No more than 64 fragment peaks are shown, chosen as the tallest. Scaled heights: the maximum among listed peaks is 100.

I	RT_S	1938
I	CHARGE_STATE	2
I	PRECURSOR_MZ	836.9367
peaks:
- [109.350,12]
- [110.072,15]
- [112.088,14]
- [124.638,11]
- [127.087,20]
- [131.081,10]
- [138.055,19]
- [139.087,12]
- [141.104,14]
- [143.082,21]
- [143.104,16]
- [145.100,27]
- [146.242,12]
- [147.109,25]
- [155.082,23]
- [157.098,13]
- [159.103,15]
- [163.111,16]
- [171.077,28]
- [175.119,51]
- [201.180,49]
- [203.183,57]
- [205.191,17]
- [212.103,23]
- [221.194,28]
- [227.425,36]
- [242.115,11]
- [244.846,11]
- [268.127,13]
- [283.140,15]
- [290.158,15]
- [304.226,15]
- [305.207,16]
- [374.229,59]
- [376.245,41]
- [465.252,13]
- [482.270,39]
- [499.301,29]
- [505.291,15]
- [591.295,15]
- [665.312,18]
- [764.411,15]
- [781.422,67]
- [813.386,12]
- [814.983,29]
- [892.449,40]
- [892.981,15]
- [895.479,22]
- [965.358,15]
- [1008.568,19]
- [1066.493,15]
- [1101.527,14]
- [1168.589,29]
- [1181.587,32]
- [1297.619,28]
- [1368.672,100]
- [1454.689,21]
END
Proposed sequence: [+304.2054]-AEC[+57.0215]LNPGQPNIR, 0.99
Chemical formula: C63[13C]7H117N22[15N]O22S
Matched intensity: 39%
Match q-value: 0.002
Taxon: Capra hircus
Precursor neutral mass: 1671.859 Da
Fragment assignments: b10-NH3 = 1368.67; y7 = 781.42; y1 = 175.12; b1 = 376.25; b5 = 892.45; y4-NH3 = 482.27; y4 = 499.30; y10 = 1168.59; y11 = 1297.62; y8 = 895.48; y9 = 1008.57; b3 = 665.31; internal-PGQ = 283.14; b2 = 505.29; y7-NH3 = 764.41; Imm-R-NH3 = 112.09

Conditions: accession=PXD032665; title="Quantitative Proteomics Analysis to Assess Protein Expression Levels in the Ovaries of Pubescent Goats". Biological source: Capra hircus. Digestion protease: trypsin. Acquisition instrument: Q Exactive HF.